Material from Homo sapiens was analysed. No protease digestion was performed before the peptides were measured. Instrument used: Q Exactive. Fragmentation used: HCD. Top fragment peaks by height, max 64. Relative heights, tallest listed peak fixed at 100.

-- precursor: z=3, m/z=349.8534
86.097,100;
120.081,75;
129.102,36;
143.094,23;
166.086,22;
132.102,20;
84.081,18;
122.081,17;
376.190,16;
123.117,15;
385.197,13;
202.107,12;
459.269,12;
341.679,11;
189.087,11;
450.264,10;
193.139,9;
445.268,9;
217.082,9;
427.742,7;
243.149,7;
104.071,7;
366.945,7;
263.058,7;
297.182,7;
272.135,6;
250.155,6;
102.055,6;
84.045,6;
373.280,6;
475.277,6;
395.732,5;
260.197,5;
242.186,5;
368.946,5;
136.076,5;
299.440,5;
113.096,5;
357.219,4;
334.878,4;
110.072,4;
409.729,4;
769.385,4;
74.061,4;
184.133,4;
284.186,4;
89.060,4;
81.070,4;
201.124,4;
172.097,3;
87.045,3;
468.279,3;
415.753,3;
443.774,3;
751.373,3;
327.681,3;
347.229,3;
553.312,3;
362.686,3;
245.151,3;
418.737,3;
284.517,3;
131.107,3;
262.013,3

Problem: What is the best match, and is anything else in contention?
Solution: SEKSIHSIF - highly likely

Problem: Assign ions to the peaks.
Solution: y1 (166.09), b2 (217.08), b6^2+ (341.68), b7 (769.39), b7^2+ (385.20), b7-H2O (751.37), b7-H2O^2+ (376.19), a2 (189.09), internal-SI (201.12), E-H2O immonium (84.05), K-NH3 immonium (84.08), L/I immonium (86.10), E immonium (102.06), H immonium (110.07), F immonium (120.08)

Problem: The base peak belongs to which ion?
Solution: The signal at m/z 86.097 is annotated L/I immonium: the immonium ion of leucine or isoleucine.

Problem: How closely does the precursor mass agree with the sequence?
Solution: m/z (calc) = 349.8538; error = -1.2 ppm.